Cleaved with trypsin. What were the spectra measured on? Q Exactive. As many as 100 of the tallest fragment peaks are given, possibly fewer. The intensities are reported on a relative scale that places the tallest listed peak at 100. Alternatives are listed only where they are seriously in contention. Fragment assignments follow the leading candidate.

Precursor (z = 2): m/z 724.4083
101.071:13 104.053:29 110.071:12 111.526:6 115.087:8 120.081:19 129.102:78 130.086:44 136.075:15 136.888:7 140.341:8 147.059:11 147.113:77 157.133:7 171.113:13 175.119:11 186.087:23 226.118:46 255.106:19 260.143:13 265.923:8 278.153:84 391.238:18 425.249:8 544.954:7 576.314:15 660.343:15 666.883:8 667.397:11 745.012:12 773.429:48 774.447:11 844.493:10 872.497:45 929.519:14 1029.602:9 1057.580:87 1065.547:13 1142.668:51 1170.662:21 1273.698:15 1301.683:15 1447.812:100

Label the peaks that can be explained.
mz,ion
147.113,y1
278.153,y2
391.238,y3
576.314,y5
666.883,y12^2
660.343,b6
773.429,b7
872.497,b8
929.519,b9
1057.580,b10
1170.662,b11
1301.683,b12
129.102,y1-H2O
130.086,y1-NH3
260.143,y2-H2O
255.106,b2-NH3
1142.668,a11
1273.698,a12
1447.812,parent
171.113,internal IG
186.087,internal GQ
101.071,imm Q
104.053,imm M
120.081,imm F

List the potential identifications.
1) DRAIGFLVGQIMK (99%)

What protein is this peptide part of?
Aspartyl/glutamyl-tRNA(Asn/Gln) amidotransferase subunit B (gatB, O30509), residues 442 to 454.